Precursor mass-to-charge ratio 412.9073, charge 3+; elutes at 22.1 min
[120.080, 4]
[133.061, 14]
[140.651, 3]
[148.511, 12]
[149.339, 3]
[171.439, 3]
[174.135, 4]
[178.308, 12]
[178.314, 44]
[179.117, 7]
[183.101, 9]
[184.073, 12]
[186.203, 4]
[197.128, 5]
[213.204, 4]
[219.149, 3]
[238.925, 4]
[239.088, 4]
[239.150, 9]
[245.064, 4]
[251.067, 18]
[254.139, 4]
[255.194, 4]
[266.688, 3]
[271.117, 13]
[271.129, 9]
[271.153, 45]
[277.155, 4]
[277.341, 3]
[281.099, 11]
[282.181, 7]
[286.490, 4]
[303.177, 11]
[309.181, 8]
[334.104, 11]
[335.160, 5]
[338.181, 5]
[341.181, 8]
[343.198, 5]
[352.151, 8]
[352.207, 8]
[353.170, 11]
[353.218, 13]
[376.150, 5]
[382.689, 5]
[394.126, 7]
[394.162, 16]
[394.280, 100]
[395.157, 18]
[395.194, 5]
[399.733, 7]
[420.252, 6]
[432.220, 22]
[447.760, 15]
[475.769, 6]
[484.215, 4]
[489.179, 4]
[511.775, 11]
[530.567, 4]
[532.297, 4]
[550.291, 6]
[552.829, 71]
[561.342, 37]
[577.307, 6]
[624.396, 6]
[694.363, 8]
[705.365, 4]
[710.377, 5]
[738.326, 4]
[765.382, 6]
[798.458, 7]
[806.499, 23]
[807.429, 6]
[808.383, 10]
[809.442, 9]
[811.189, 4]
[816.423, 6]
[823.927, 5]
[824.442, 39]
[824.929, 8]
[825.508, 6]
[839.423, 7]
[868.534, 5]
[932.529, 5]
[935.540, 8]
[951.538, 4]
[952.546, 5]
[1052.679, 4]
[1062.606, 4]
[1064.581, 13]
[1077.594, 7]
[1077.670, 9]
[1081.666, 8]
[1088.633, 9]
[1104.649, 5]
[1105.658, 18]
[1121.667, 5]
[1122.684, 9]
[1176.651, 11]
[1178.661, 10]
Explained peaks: 133.06: y1 | 174.14: c1 | 303.18: c2 | 343.20: y3 | 399.73: c6++ | 432.22: c3 | 447.76: b7++ | 532.30: y9-NH3++ | 552.83: b9++ | 561.34: c9++ | 798.46: c6 | 806.50: z7 | 935.54: z8 | 1064.58: z9 | 1104.65: b9 | 1121.67: c9
Best hit: REERPLIPIN
Confidence: 99%
Calculated monoisotopic mass: 1235.6986 Da; Precursor error: +1.2 ppm; Explained intensity: 24%; Bonds covered: 6 of 9; From protein: Protein FAM171B (FAM171B, Q6P995); Residues: 817-826; Species: Homo sapiens; Residues the ladder does not order: R4-L6, P8-I9

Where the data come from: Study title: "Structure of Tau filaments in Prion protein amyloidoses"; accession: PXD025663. Taxon: Homo sapiens. Sample conditions: material: frontal cortex; clinical group: Alzheimer disease; extract: sarkosyl-insoluble Tau fraction. The peptides result from digestion with trypsin. Mass spectrometer Orbitrap Fusion Lumos, fragmentation EThcD.